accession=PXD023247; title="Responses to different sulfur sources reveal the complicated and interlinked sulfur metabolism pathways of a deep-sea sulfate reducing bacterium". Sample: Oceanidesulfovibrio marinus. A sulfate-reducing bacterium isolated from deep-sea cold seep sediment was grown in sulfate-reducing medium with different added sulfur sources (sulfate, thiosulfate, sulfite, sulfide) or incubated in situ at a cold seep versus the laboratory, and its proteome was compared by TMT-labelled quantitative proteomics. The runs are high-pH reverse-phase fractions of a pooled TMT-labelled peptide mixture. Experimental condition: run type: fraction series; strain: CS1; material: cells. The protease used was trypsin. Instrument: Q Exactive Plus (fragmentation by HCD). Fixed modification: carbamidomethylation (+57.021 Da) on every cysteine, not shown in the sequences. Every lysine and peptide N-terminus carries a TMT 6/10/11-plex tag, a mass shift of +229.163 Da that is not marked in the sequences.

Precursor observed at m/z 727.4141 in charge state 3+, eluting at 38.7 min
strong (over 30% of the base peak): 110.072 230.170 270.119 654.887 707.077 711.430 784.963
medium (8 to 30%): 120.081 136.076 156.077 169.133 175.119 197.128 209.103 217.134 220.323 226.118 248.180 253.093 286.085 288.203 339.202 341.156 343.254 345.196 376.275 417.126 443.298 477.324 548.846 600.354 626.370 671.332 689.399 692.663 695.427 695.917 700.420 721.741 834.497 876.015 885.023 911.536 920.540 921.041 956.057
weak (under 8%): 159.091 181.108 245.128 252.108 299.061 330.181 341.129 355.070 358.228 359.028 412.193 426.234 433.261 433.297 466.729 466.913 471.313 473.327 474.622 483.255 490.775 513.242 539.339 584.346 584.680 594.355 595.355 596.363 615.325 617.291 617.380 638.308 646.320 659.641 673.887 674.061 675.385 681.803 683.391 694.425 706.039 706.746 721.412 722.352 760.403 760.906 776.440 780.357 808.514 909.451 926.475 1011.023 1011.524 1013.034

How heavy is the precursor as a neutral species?
By the relation M = (m/z − 1.00728) × 3, M is 2179.220 Da.

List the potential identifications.
LQGKPNPDIFVTAAHN (prob. 0.99)

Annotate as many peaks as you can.
270.119	y2 +HN
341.156	y3 +A
412.193	y4 +A
513.242	y5 +T
343.254	b1 +L
471.313	b2 +Q
443.298	b4^2+ +GK
548.846	b6^2+ +PN
654.887	b8^2+ +PD
711.430	b9^2+ +I
784.963	b10^2+ +F
834.497	b11^2+ +V
885.023	b12^2+ +T
920.540	b13^2+ +A
956.057	b14^2+ +A
252.108	y2-H2O
253.093	y2-NH3
876.015	b12-H2O^2+
911.536	b13-H2O^2+
721.412	precursor-H2O^3+
721.741	precursor-NH3^3+
181.108	internal AH-CO
209.103	internal AH
110.072	immonium H
120.081	immonium F
230.170	whole tag
921.041	b13^2+ isotope

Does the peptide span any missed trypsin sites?
No, none.

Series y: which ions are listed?
y2, y3, y4 and y5.

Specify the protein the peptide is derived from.
Beta-phosphoglucomutase (DQK91_13155, A0A6P1ZF19), residues 170 to 185.